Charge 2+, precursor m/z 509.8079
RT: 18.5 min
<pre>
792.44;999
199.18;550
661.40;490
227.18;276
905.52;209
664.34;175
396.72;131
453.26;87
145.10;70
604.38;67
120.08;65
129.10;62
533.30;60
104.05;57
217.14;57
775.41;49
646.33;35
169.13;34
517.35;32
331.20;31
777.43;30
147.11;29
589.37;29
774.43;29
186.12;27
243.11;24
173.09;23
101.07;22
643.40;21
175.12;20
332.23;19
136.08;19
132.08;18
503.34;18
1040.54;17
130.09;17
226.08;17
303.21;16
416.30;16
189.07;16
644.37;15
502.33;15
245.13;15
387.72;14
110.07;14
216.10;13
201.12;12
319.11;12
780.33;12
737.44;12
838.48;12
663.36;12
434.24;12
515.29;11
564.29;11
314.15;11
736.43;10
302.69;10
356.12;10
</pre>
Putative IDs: {"ILMGSTLRK": "99%"}
Elemental formula: C44H83N13O12S; Theoretical neutral mass: 1017.6005 Da; Intensity explained: 78%; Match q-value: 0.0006; Neutral mass: 1017.601 Da
Fragment annotation: 104.05 = imm M, 129.10 = y1-H2O, 130.09 = y1-NH3, 147.11 = y1, 189.07 = internal MG, 199.18 = a2, 217.14 = internal LM-CO, 227.18 = b2, 245.13 = internal LM, 302.69 = y5^2, 303.21 = y2, 331.20 = y6^2, 387.72 = y7-H2O^2, 396.72 = y7^2, 416.30 = y3, 453.26 = y8^2, 517.35 = y4, 604.38 = y5, 644.37 = y6-NH3, 661.40 = y6, 774.43 = y7-H2O, 775.41 = y7-NH3, 792.44 = y7, 905.52 = y8
Looks chimeric with: TANQASDTFSGIGKK [z=3] - 173.09 = b2, 332.23 = y3, 502.33 = y5, 589.37 = y6, 736.43 = y7

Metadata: The sample was taken from Homo sapiens. Recorded for this sample: material: right atrium biopsy; clinical group: mitral valve regurgitation; fraction: 7. Cleaved with trypsin. The peptide ions were fragmented by HCD; the mass spectrometer was Q Exactive.